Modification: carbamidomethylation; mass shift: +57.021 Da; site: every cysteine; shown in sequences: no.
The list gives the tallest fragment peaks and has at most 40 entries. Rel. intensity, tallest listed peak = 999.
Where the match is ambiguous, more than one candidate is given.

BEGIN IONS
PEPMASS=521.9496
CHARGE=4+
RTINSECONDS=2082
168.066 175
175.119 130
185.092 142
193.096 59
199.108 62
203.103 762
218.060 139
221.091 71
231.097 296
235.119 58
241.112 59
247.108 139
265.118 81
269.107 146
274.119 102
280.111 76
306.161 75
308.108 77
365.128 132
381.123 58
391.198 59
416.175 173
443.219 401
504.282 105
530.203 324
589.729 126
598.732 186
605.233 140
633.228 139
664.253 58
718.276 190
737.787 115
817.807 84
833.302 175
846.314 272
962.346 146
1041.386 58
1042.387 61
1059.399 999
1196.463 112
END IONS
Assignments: 175.119 is y1 +R | 306.161 is y2 +M | 443.219 is y3 +H | 718.276 is y5 +CD | 833.302 is y6 +D | 962.346 is y7 +E | 1059.399 is y8 +P | 530.203 is y8++ | 1196.463 is y9 +H | 598.732 is y9++ | 664.253 is y10++ +M | 737.787 is y11++ +F | 817.807 is y12++ +C | 846.314 is y13++ +G | 231.097 is b2 +TE | 1041.386 is y8-H2O | 589.729 is y9-H2O++ | 203.103 is a2 | 193.096 is int YG-CO | 218.060 is int GC | 221.091 is int YG | 235.119 is int HP | 241.112 is int MH-CO | 269.107 is int MH | 280.111 is int CF-CO | 308.108 is int CF | 365.128 is int GCF | 381.123 is int YGC | 416.175 is int FMH | 1042.387 is y8-H2O M+1
Leading candidate: TEYGCFMHPEDCDHMR
Reliability: high, 99%
Modifications: only the fixed ones
Precursor mass error: +2.3 ppm
Bond coverage: 13 of 15
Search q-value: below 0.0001

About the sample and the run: Proteolytic enzyme: trypsin. Precursor fragmentation: HCD.